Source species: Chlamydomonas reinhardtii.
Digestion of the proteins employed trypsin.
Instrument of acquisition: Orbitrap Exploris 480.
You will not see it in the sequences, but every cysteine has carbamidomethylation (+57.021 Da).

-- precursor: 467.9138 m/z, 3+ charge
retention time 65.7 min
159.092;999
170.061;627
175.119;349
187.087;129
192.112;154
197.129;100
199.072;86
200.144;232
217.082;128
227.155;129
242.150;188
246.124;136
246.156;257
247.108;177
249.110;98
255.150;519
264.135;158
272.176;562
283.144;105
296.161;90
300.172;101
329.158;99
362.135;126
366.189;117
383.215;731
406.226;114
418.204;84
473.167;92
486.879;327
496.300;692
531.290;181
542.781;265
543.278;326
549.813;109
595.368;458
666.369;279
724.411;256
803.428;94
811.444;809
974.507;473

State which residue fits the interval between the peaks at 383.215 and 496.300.
Gap: 113.085 | Match: leucine or isoleucine (L/I) | Residue mass: 113.084

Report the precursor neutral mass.
Subtract 1.00728 from the m/z and multiply the result by 3: 1400.720 Da.

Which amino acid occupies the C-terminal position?
It is arginine (R).

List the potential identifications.
WLQYSEVIHAR
Reliability: secure, 99%

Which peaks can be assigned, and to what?
y1 at 175.119, y2 at 246.156, y3 at 383.215, y3^2 at 192.112, y4 at 496.300, y5 at 595.368, y6 at 724.411, y7 at 811.444, y7^2 at 406.226, y8 at 974.507, b2 at 300.172, y3-NH3 at 366.189, y9-H2O^2 at 542.781, y9-NH3^2 at 543.278, a2 at 272.176, int. SE-H2O at 199.072, int. SE at 217.082, int. LQ at 242.150, imm(W) at 159.092

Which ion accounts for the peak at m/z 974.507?
Ion y8 is the peak at m/z 974.507: the last 8 residues (YSEVIHAR), charge 1+.

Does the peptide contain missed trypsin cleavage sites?
Count: 0.